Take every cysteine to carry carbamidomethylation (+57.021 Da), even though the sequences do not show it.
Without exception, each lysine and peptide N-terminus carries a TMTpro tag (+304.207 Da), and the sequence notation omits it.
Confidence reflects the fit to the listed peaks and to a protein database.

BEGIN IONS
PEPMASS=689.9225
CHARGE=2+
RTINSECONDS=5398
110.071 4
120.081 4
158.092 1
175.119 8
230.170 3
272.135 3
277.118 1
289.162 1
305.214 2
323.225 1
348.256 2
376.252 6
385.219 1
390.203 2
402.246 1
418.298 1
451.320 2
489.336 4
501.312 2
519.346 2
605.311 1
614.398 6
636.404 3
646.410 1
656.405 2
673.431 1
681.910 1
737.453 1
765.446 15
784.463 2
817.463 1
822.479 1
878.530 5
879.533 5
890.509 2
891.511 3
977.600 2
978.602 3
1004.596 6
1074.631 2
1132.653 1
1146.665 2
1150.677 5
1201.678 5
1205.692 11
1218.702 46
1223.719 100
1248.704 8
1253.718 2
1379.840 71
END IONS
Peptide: AIFEIVLNR [0.99]
Calculated monoisotopic mass: 1377.8305 Da
Precursor mass error: -0.0 ppm
Bonds covered: 8 of 8
Measured neutral mass: 1377.830 Da
Residues the ladder does not order: none
Peak identities: immonium F (120.081), y1-NH3 (158.092), y1 (175.119), y2-NH3 (272.135), y2 (289.162), whole tag (305.214), a1 (348.256), b1 (376.252), y3-NH3 (385.219), y3 (402.246), b2 (489.336), y4 (501.312), y5 (614.398), b3 (636.404), a4 (737.453), b4 (765.446), b5 (878.530), b5 isotope (879.533), y7 (890.509), b6 (977.600)

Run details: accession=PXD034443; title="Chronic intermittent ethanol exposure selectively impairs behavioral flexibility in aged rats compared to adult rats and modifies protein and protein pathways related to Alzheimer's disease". Sample: Rattus norvegicus. Sample details: material: hippocampus; time: young adult (8 weeks old at start); tmt mix: ethanol gavage and water gavage rats; fraction: 20. The peptides result from digestion with trypsin. Which instrument? Q Exactive HF.